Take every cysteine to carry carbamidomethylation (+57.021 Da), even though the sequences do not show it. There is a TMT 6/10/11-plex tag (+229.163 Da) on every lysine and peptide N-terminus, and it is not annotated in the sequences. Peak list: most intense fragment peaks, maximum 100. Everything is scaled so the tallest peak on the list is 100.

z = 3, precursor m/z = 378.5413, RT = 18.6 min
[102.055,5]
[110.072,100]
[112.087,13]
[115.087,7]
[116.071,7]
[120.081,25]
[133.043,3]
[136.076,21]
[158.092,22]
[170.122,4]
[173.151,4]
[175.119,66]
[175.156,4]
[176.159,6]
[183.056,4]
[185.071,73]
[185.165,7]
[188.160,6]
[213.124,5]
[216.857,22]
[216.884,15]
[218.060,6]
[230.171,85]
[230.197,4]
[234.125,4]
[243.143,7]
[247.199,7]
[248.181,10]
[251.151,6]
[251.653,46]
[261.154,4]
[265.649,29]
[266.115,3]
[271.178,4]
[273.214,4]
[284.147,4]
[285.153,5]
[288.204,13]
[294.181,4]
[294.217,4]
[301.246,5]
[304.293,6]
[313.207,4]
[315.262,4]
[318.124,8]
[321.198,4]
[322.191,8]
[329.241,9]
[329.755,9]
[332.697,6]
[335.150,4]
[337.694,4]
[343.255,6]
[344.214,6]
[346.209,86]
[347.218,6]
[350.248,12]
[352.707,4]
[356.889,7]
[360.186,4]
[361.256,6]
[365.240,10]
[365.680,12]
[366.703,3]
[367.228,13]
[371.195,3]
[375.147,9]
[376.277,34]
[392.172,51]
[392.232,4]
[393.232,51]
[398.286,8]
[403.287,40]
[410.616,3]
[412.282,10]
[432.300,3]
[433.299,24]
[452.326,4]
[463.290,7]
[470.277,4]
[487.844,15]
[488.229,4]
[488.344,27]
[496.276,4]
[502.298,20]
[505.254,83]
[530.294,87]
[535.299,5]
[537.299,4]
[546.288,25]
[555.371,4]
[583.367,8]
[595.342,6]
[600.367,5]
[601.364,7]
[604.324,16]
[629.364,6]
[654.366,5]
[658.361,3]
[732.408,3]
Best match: YHVLGCR
Est. probability: 99%
Mods: only the fixed ones
Monoisotopic mass: 1132.6014 Da
Cleavages seen: 6 of 6
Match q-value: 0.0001
Source protein: Stabilin 1 (Stab1, D3ZWH1)
Location: 1747-1753
Species: Rattus norvegicus
Measured neutral mass: 1132.602 Da
Assigned peaks:
110.072 → imm H
530.294 → b2+
230.171 → tag ion
505.254 → y4+
175.119 → y1+
392.172 → y3+
393.232 → b1+
265.649 → b2++
158.092 → y1-NH3+
136.076 → imm Y
502.298 → a2+
604.324 → y5+
112.087 → imm R-NH3
365.240 → a1+
375.147 → y3-NH3+
318.124 → y2-NH3+
601.364 → a3+
629.364 → b3+
488.229 → y4-NH3+
335.150 → y2+
371.195 → y6++
133.043 → imm C(cam)

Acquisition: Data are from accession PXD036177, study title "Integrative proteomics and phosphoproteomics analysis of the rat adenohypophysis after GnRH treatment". Biological source: Rattus norvegicus. Proteolysis was carried out with trypsin. The mass spectrometer used was Q Exactive HF, with HCD as the fragmentation method.